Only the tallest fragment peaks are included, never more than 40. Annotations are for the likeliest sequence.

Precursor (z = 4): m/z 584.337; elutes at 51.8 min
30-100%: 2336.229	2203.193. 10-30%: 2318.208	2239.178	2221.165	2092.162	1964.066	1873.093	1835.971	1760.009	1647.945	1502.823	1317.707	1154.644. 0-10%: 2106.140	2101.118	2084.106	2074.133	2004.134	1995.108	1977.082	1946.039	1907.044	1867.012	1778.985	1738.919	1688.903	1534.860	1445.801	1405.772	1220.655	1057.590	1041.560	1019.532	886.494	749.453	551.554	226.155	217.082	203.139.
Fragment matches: 203.139 = y2 +AL; 226.155 = b2 +PK; 1760.009 = b16; 1873.093 = b17 +L; 2004.134 = b18 +M; 1995.108 = y18-NH3; 2092.162 = y19-NH3; 1057.590 = b19-H2O++
Peptide: PKPPKPVSKMRMATPLLMQAL (90%)
Molecular formula: C105H184N28O25S3 | Calculated monoisotopic mass: 2333.3150 Da | Matched intensity: 18% | Cleavages seen: 5 of 20 | From protein: HLA class II histocompatibility antigen gamma chain (CD74, P04233) | Position in protein: 98-118 | Taxon: Homo sapiens | Residues the ladder does not order: P1-K2, P3-L16, A20-L21
Likely also present: DEKKFWGKYLYEIARRHP/4 at m/z 584.81, with 749.453 = y6; 1019.532 = b8; 1041.560 = y8; 1154.644 = y9; 1317.707 = y10; 1445.801 = y11; 1502.823 = y12; 1688.903 = y13; 1835.971 = y14; 1964.066 = y15; 2084.106 = b16; 2221.165 = b17

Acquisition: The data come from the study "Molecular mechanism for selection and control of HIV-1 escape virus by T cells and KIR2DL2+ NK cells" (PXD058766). The study covers Homo sapiens and Human immunodeficiency virus 1. Conditions of this sample: strain: CD4.221-C*12:02; material: B lymphoblastoid cells; treatment: HIV-1 NL4-3 PolV472A infection; genotype: virus Pol V472A mutant; time: 3 days post infection; extract: HLA class I peptides (W6/32 immunoprecipitation); fraction: even fraction pool. Data were acquired on peptides that had not been treated with a protease. MS instrument: Q Exactive HF.